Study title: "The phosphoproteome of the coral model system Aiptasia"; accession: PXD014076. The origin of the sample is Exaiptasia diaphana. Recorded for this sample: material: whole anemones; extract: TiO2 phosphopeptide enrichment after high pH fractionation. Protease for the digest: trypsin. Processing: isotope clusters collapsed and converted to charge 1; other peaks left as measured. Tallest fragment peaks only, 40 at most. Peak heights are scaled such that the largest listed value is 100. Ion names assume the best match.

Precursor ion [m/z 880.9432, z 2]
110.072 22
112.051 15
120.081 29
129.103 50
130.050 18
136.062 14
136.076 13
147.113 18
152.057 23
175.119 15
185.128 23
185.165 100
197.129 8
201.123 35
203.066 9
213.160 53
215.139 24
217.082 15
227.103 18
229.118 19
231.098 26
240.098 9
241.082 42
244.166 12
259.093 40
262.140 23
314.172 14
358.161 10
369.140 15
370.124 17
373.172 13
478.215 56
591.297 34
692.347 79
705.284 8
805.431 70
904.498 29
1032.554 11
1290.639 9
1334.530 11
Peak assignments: 147.113 [y1], 262.140 [y2], 478.215 [y4], 591.297 [y5], 692.347 [y6], 805.431 [y7], 904.498 [y8], 1032.554 [y9], 1290.639 [y11], 213.160 [b2], 129.103 [y1-H2O], 373.172 [y3-H2O], 185.165 [a2], 197.129 [int IT-H2O], 201.123 [int LS], 215.139 [int IT], 217.082 [int SE], 229.118 [int VE], 231.098 [int EE-CO], 241.082 [int EE-H2O], 259.093 [int EE], 358.161 [int VEE]
Top hit: IVEEEEQVITLSEDK - firm, 99%
Formula: C75H125N17O31; Explained intensity: 73%; Backbone bonds with an ion: 10 of 14; Protein match: Uncharacterized protein (A0A913XA20); Residues: 927-941; Neutral mass: 1759.872 Da